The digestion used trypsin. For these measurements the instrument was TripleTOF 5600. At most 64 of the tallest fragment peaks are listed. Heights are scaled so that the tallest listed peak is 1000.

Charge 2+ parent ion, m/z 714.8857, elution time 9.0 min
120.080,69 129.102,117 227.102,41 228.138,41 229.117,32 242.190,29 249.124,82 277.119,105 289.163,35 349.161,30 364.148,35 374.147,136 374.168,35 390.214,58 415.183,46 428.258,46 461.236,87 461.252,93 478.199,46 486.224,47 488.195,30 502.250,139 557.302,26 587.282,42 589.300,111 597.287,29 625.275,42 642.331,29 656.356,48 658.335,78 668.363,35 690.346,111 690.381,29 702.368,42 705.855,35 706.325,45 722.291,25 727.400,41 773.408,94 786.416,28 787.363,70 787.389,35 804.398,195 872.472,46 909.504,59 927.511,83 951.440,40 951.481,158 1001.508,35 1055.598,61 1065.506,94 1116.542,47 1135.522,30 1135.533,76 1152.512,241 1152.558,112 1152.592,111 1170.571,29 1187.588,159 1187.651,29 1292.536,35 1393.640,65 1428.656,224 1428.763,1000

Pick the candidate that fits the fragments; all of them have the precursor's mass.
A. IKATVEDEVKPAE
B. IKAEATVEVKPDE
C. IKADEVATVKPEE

Answer: C

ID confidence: firm, 99%
Interpreted peaks: 1428.763: prec, 1187.588: y11, 502.250: y4, 773.408: y7, 927.511: b9, 658.335: y12++, 1055.598: b10, 909.504: b9-H2O, 656.356: b6, 1116.542: y10, 415.183: int. ADEV, 428.258: b4, 872.472: y8, 702.368: y6, 727.400: b7, 1001.508: y9, 1170.571: y11-NH3, 242.190: b2, 557.302: b5